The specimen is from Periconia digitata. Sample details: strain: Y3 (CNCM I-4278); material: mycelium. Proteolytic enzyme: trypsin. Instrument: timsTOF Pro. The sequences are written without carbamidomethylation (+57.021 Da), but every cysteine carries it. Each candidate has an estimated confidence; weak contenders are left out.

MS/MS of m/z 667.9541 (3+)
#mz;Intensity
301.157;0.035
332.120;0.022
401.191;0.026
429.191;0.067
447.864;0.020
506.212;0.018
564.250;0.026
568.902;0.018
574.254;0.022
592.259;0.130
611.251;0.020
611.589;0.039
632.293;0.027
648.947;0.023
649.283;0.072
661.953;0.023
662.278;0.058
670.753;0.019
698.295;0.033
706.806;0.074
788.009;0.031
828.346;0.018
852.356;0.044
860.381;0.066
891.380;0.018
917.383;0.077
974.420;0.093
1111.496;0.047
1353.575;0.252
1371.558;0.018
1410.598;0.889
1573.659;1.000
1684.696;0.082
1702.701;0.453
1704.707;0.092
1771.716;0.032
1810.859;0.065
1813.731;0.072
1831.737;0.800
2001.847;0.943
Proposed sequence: GIEEYGGGQHGGGGGGPSTDGR
Confidence: fairly confident, 90%
PTMs: none
Monoisotopic mass: 2000.8573 Da
Precursor mass error: -8.4 ppm
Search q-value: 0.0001
Protein: ENTH domain-containing protein (PDIGIT_LOCUS3739, A0A9W4XMP0)
Position in protein: 155-176
Neutral mass: 2000.840 Da
Specificity: one end was not made by the enzyme
Identified fragments:
429.191: b4
506.212: b10-NH3++
574.254: b5-H2O
592.259: b5
611.251: y20+++
611.589: y20+++ M+1
632.293: y6
648.947: y21+++
649.283: b6
661.953: prec-H2O+++
662.278: prec-NH3+++
828.346: b19++
860.381: y10
891.380: b9
917.383: y11
974.420: y12
1111.496: y13
1353.575: y16
1410.598: y17
1573.659: y18
1684.696: y19-H2O
1702.701: y19
1813.731: y20-H2O
1831.737: y20
2001.847: prec